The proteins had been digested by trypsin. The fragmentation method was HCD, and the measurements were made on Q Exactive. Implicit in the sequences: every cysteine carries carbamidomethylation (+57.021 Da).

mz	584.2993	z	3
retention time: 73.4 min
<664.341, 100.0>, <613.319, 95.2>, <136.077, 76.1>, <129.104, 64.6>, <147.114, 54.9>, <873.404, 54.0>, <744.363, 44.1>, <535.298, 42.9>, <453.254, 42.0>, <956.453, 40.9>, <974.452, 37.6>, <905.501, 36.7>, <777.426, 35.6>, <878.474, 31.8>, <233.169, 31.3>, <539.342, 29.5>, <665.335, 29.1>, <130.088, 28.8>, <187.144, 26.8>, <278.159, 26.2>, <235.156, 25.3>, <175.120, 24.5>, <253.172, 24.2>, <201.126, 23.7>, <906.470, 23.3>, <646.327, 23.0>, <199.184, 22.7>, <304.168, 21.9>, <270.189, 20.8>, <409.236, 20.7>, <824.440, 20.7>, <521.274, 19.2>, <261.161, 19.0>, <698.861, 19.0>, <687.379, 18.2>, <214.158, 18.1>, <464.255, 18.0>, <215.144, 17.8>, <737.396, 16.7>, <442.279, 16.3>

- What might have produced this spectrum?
  #1 IRPMDMETIEASVMK | 0.99

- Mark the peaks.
  147.114: y_1 +K, 278.159: y_2 +M, 464.255: y_4 +SV, 535.298: y_5 +A, 664.341: y_6 +E, 777.426: y_7 +I, 878.474: y_8 +T, 613.319: b_5, 744.363: b_6 +M, 873.404: b_7 +E, 974.452: b_8 +T, 129.104: y_1-18, 130.088: y_1-17, 646.327: y_6-18

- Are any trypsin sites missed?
  It has none.

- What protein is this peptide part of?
  Pyruvate dehydrogenase E1 component subunit beta, mitochondrial (PDHB, P11177), residues 271 to 285.